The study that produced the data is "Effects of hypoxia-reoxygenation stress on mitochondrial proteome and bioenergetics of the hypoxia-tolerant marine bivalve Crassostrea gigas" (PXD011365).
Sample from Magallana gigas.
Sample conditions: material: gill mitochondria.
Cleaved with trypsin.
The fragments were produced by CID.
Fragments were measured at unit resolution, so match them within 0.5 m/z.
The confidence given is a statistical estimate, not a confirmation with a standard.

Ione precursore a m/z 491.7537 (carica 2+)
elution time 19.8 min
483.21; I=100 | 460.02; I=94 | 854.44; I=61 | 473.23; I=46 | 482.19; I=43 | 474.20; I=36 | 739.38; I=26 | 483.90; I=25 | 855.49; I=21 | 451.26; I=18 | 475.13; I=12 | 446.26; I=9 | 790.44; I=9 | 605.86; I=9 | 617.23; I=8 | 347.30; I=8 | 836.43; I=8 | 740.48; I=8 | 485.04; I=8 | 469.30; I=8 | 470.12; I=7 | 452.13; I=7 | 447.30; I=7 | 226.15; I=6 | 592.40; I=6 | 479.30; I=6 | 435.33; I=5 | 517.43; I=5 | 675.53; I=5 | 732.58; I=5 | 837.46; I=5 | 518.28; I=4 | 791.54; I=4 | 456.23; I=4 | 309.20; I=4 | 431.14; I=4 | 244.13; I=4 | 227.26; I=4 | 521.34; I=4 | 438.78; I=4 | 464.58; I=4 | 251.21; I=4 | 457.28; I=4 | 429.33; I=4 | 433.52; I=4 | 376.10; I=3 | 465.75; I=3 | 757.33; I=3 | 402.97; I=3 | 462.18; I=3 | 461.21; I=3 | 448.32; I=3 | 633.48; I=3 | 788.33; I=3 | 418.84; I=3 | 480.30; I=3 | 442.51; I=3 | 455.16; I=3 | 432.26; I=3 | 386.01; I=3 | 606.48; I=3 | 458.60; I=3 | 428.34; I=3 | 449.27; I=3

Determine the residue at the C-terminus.
Lysine, written K.

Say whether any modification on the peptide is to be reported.
Yes, the peptide is modified: oxidation on M6.

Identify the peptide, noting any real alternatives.
#1 KDFANM[+15.9949]IK, fairly high

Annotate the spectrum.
[(226.15, "b2-H2O"), (244.13, "b2"), (462.18, "b4"), (483.21, "prec-H2O++"), (521.34, "y4"), (592.40, "y5"), (739.38, "y6"), (740.48, "y6 isotope"), (836.43, "b7"), (854.44, "y7"), (855.49, "y7 isotope")]

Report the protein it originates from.
NAD(P)H oxidase (H2O2-forming) (CGI_10025370, K1REJ8), residues 874 to 881; it is shared, with other genes numbering 3.

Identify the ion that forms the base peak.
What appears at m/z 483.21 is prec-H2O++, namely the whole peptide after loss of water.